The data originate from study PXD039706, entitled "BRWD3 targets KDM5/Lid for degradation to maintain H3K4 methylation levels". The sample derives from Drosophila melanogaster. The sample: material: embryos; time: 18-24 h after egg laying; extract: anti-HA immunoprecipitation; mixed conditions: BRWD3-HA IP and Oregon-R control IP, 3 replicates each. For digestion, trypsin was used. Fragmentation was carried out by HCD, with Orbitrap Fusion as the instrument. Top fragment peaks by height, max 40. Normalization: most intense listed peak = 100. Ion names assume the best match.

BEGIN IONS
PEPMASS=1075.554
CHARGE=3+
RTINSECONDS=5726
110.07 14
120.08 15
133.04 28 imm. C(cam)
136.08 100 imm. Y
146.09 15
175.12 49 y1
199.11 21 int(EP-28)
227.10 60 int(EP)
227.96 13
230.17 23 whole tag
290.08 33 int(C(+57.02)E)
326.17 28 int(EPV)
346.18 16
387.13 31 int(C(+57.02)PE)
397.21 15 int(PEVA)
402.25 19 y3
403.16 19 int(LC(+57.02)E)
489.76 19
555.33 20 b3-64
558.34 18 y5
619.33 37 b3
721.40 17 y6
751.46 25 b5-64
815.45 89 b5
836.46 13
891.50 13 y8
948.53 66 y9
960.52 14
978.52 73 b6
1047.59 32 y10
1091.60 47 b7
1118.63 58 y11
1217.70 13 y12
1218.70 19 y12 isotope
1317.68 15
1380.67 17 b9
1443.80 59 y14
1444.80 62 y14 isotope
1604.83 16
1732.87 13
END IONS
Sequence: (+229.16)-LM(+15.99)EPVYLC(+57.02)EIQC(+57.02)PEVAVGGIYGVLNR
ID confidence: 0.99
PTMs: a TMT 6/10/11-plex tag on the N-terminus, oxidation on M2, carbamidomethylation on C8 and carbamidomethylation on C12
Calculated monoisotopic mass: 3223.6283 Da
Protein: Eukaryotic translation elongation factor 2 (eEF2, P13060)
Residues: 726-751
Order not fixed by the main ion series: L1-E3, P4-V5, C8-E9, I10-C12, P13-E14, G19-I20, G22-V23, L24-N25